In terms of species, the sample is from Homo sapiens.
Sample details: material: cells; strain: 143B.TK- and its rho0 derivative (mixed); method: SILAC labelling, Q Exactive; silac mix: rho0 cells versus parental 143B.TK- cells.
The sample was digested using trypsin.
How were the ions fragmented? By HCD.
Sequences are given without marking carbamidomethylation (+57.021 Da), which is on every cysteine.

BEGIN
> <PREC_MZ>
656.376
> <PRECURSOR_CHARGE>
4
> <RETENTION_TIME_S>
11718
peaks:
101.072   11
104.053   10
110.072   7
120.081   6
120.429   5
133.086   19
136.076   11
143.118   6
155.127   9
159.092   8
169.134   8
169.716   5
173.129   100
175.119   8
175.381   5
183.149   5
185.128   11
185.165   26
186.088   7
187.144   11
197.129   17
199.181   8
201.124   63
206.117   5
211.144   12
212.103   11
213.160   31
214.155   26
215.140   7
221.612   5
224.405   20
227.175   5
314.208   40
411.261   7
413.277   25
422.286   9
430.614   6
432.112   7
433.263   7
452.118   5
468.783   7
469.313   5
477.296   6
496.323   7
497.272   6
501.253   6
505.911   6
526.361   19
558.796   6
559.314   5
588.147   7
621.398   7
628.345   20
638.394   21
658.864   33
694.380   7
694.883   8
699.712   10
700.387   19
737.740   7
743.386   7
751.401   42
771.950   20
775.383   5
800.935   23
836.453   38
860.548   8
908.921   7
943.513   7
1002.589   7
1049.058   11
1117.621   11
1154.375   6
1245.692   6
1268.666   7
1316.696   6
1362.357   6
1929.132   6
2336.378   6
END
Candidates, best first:
- SLLVIPNTLAVNAAQDSTDLVAKLR | 0.99
Elemental formula: C115H200N32O37; Theoretical neutral mass: 2621.4752 Da; Share of listed intensity explained: 62%; Bonds covered: 14 of 24; Protein: T-complex protein 1 subunit alpha (TCP1, P17987); Residues: 444-468; Order taken from the database: S1-L2, P6-N7, T8-L9, S17-L24
Peaks accounted for:
- 175.119: y1+
- 1002.589: y9+
- 1117.621: y10+
- 559.314: y10++
- 1245.692: y11+
- 1316.696: y12+
- 658.864: y12++
- 694.380: y13++
- 751.401: y14++
- 800.935: y15++
- 836.453: y16++
- 943.513: y18++
- 1049.058: y20++
- 699.712: y20+++
- 201.124: b2+
- 314.208: b3+
- 413.277: b4+
- 526.361: b5+
- 173.129: a2+
- 183.149: IP-CO internal
- 185.128: LA internal
- 185.165: LV-CO internal
- 186.088: NA internal
- 187.144: TL-CO internal
- 197.129: TL-H2O internal
- 199.181: LL-CO internal
- 211.144: IP internal
- 212.103: PN internal
- 213.160: LV internal
- 215.140: TL internal
- 227.175: LL internal
- 497.272: PNTLA internal
- 101.072: Imm-Q
- 694.883: y13++ iso1